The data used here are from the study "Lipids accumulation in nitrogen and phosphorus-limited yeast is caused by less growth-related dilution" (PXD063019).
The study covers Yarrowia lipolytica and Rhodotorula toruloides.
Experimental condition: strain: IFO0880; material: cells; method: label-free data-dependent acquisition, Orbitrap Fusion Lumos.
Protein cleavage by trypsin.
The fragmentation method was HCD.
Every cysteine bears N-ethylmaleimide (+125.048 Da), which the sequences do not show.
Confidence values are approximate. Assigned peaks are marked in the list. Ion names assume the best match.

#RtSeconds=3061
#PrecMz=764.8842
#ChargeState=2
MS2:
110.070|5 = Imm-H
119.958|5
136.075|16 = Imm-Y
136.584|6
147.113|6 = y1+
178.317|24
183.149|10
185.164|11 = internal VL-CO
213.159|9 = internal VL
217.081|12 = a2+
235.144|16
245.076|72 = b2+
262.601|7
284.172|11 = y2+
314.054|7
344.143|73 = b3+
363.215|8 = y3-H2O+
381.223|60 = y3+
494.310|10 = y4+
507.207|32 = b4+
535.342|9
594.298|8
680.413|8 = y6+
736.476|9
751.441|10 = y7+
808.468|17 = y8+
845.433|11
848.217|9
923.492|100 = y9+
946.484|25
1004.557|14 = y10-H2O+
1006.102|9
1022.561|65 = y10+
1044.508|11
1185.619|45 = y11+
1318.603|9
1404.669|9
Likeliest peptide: DEVYVN(deam)GASVLPHK
Posterior probability: 0.99
Mods: deamidation on N6
Formula: C68H105N17O23
Monoisotopic mass: 1527.7569 Da
Error: -2.0 ppm
Share of listed intensity explained: 76%
Bond coverage: 11 of 13
Taxon: Rhodotorula toruloides
Precursor neutral mass: 1527.754 Da
Residues the ladder does not order: D1-E2, S9-V10